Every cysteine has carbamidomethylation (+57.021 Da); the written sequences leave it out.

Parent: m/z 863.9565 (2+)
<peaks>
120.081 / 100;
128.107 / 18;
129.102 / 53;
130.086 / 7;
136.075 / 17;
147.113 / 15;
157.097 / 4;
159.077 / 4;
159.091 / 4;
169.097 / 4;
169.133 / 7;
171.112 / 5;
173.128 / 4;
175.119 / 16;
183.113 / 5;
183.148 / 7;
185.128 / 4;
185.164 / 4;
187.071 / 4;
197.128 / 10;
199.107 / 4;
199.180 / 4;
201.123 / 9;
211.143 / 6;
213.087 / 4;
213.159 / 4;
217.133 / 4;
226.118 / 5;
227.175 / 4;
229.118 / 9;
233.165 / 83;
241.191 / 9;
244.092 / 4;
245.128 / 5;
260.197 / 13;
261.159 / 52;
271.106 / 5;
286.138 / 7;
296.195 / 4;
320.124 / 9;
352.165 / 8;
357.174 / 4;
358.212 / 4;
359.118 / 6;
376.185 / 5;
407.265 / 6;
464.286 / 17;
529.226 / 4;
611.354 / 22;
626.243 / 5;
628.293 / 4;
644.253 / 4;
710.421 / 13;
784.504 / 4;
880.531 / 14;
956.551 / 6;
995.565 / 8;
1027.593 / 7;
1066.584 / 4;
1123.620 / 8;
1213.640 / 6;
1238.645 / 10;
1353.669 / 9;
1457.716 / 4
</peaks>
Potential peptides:
#1 LFIDN(+0.98)GADGLVFGFLK (0.99)
Modified residues: deamidation on N5; Formula: C83H123N17O23; Theoretical neutral mass: 1725.8978 Da; Matched intensity: 71%; Protein: PF03932 family protein CutC (cutC, Q73KH5); Location: 83-98; Measured neutral mass: 1725.898 Da; Residues the ladder does not order: L1-F2, G9-L10
Identified fragments: 120.08: imm(F) | 129.10: y1-H2O | 130.09: y1-NH3 | 147.11: y1 | 159.08: AD-CO internal | 171.11: GL internal | 185.16: LV-CO internal | 187.07: AD internal | 201.12: ID-CO internal | 213.16: LV internal | 229.12: ID internal | 233.17: a2 | 244.09: N(+0.98)GA internal | 260.20: y2 | 261.16: b2 | 286.14: DGL internal | 352.17: FGF internal | 357.17: ADGL internal | 359.12: DN(+0.98)GA internal | 376.19: FID internal | 407.27: y3 | 464.29: y4 | 611.35: y5 | 710.42: y6 | 880.53: y8 | 995.57: y9 | 1066.58: y10 | 1123.62: y11 | 1238.65: y12 | 1353.67: y13

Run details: Derived from Treponema denticola ATCC 35405. Recorded for this sample: strain: ATCC 35405. Enzyme used for proteolysis: trypsin. For these measurements the instrument was Q Exactive.